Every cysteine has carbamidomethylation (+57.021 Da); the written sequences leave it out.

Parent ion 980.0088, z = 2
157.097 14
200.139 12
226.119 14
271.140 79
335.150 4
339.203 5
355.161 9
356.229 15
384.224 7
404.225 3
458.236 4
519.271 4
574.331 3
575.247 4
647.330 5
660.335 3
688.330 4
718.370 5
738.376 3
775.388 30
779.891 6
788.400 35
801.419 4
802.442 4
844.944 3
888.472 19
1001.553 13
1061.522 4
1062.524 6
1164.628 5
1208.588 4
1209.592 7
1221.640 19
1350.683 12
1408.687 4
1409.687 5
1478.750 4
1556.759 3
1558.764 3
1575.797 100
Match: GVNIPQEGYLLGAQALCR
Match confidence: 0.99
Molecular formula: C85H139N25O26S | Calculated mass: 1958.0044 Da | Precursor error: -0.7 ppm | From protein: Aspartate aminotransferase family protein (EHO51_07060, A0A3G8MBA4) | Precursor neutral mass: 1958.003 Da | Residues the ladder does not order: G1-V2, A15-L16, C17-R18
Ion assignments: b2 at 157.10, internal PQ at 226.12, b3 at 271.14, y2 at 335.15, internal IPQ at 339.20, internal PQE at 355.16, a4 at 356.23, b4 at 384.22, y4 at 519.27, internal PQEGY at 575.25, y5 at 647.33, internal PQEGYL at 688.33, y6 at 718.37, b7 at 738.38, y7 at 775.39, y14-NH3++ at 779.89, y14++ at 788.40, y15++ at 844.94, y8 at 888.47, y9 at 1001.55, y10 at 1164.63, y11 at 1221.64, y12 at 1350.68, y13 at 1478.75, y14-NH3 at 1558.76, y14 at 1575.80

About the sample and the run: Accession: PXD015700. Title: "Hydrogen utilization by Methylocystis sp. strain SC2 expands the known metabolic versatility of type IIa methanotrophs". The analysed material came from Methylocystis hydrogenophila. Digested with trypsin. The experiment used Q Exactive as its mass spectrometer.